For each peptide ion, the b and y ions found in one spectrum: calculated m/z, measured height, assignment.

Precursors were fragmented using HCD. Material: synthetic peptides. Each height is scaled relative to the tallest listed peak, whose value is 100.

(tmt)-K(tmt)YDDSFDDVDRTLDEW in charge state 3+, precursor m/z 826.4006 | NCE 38
<pre>
490.776 : 100 b4^2
433.263 : 76 b3^2
722.853 : 72 b8^2
665.340 : 39 b7^2
819.400 : 25 y6
829.901 : 18 b10^2
205.097 : 17 y1
1033.495 : 16 y8
1148.522 : 15 y9
534.292 : 14 b5^2
294.218 : 12 b1^2
772.388 : 10 b9^2
1497.649 : 9 y12
607.827 : 8 b6^2
375.749 : 7 b2^2
587.428 : 6 b1
1072.531 : 6 b14^2
1263.549 : 6 y10
980.545 : 5 b4
934.427 : 4 y7
865.518 : 3 b3
958.476 : 3 b12^2
1612.676 : 3 y13
1444.700 : 2 b8
</pre>

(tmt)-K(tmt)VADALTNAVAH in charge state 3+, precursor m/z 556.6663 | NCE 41
<pre>
156.077 : 100 y1
436.784 : 65 b4^2
472.302 : 48 b5^2
636.390 : 48 b8^2
528.845 : 40 b6^2
227.114 : 34 y2
579.368 : 34 b7^2
671.908 : 15 b9^2
872.561 : 5 b4
294.218 : 4 b1^2
343.752 : 4 b2^2
379.270 : 4 b3^2
587.428 : 3 b1
943.598 : 3 b5
1056.682 : 3 b6
326.182 : 2 y3
686.497 : 1 b2
757.534 : 1 b3
1157.729 : 1 b7
</pre>

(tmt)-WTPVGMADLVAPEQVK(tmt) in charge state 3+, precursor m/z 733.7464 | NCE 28
<pre>
829.498 : 100 y5
415.253 : 56 y5^2
1087.544 : 44 b8
900.535 : 31 y6
450.771 : 25 y6^2
376.276 : 19 y1
713.418 : 19 b4
1370.734 : 19 b11
475.344 : 12 y2
603.403 : 12 y3
770.440 : 12 b5
999.604 : 12 y7
1200.628 : 12 b9
1299.697 : 12 b10
</pre>

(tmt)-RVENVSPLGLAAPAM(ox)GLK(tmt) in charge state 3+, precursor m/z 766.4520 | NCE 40
<pre>
591.346 : 100 b9^2
546.381 : 50 y3
376.276 : 42 y1
647.888 : 36 b10^2
1181.684 : 36 b9
457.766 : 29 b6^2
562.835 : 27 b8^2
914.526 : 22 b6
683.406 : 20 b11^2
506.293 : 16 b7^2
861.507 : 16 y6
431.257 : 12 y6^2
489.360 : 12 y2
693.417 : 11 y4
764.454 : 9 y5
728.425 : 8 b4
364.716 : 7 b4^2
614.382 : 6 b3
827.494 : 6 b5
1365.805 : 6 b11
386.271 : 5 b1
414.250 : 5 b5^2
1294.768 : 5 b10
718.925 : 4 b12^2
1124.662 : 4 b8
1436.842 : 4 b12
307.695 : 3 b3^2
466.775 : 3 y7^2
932.544 : 3 y7
347.212 : 2 y4^2
1003.581 : 2 y8
382.731 : 1 y5^2
485.340 : 1 b2
767.451 : 1 b13^2
</pre>